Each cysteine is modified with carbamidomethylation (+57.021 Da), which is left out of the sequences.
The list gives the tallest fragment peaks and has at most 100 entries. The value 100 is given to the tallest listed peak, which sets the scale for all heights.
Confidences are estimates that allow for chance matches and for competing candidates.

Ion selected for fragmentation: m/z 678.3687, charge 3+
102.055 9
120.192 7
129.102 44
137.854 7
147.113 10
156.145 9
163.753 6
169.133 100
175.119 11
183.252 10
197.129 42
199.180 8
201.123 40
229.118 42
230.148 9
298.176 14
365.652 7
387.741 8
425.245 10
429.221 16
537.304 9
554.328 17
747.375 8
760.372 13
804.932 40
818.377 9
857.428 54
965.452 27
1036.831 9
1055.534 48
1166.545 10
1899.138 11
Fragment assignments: y1 (147.113) | y9 (857.428) | y9++ (429.221) | y11 (1055.534) | y16++ (804.932) | b2 (229.118) | y1-H2O (129.102) | a2 (201.123) | a3 (298.176) | internal PV-CO (169.133) | internal PV (197.129) | internal TK (230.148) | internal PVTKQ (554.328) | imm(E) (102.055)
Sequence: VEPVPVTKQPTPPSEAAASK
Probability: 90%
Mods: none; Calculated monoisotopic mass: 2032.0841 Da; Mass error: +0.1 ppm; Backbone bonds with an ion: 5 of 19; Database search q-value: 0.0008; Source protein: Kinectin (KTN1, Q86UP2); Measured neutral mass: 2032.084 Da

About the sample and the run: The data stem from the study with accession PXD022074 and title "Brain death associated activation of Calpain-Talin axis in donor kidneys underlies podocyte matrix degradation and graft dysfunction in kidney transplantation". The sample was taken from Homo sapiens. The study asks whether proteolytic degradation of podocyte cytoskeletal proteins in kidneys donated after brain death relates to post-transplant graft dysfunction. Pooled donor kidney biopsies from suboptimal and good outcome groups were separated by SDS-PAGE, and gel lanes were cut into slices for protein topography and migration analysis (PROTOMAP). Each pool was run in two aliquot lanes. The sample: run type: fraction series; material: kidney cortex biopsy, pooled; fraction: gel slice 06. The digesting enzyme was trypsin. Acquired on Q Exactive HF.